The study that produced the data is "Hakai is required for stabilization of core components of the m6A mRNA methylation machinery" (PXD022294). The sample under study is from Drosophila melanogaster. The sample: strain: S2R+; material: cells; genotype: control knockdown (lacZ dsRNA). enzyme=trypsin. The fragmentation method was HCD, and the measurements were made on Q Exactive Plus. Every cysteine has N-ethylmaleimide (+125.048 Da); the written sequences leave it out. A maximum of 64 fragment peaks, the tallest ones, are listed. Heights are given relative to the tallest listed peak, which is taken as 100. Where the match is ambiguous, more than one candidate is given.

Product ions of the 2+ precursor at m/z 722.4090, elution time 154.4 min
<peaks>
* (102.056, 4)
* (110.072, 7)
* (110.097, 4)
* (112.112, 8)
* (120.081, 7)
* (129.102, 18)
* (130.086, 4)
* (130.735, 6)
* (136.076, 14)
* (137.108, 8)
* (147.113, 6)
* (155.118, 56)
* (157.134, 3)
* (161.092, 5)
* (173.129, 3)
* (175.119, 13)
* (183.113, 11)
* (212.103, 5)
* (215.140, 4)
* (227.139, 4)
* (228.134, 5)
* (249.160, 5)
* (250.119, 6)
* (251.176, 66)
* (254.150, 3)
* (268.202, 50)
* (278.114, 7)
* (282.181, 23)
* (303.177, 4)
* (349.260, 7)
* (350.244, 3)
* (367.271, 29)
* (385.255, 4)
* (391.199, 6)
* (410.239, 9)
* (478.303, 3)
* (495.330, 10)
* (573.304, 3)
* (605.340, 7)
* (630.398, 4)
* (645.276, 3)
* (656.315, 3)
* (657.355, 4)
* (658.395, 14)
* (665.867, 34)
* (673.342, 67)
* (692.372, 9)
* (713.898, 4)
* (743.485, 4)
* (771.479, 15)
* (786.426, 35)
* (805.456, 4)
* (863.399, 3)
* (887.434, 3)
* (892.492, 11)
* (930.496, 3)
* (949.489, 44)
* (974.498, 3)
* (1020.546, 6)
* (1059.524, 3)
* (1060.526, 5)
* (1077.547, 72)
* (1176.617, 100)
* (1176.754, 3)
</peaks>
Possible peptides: {"(+26)-IKVQYLPSWQR": "moderate"}
Measured neutral mass: 1442.803 Da
Annotated peaks:
- y9, 1176.62
- y8, 1077.55
- y5, 673.34
- b2-NH3, 251.18
- b2, 268.20
- y7, 949.49
- y6, 786.43
- b3, 367.27
- b6, 771.48
- imm. Y, 136.08
- b5, 658.40
- y1, 175.12
- b4, 495.33
- a1, 112.11
- b3-H2O, 349.26
- internal-VQY, 391.20
- internal-VQ, 228.13
- y8-NH3, 1060.53
- a6, 743.49
- a5, 630.40
- precursor-NH3(2+), 713.90
- y2, 303.18
- b4-NH3, 478.30
- b3-NH3, 350.24
- y5-NH3, 656.32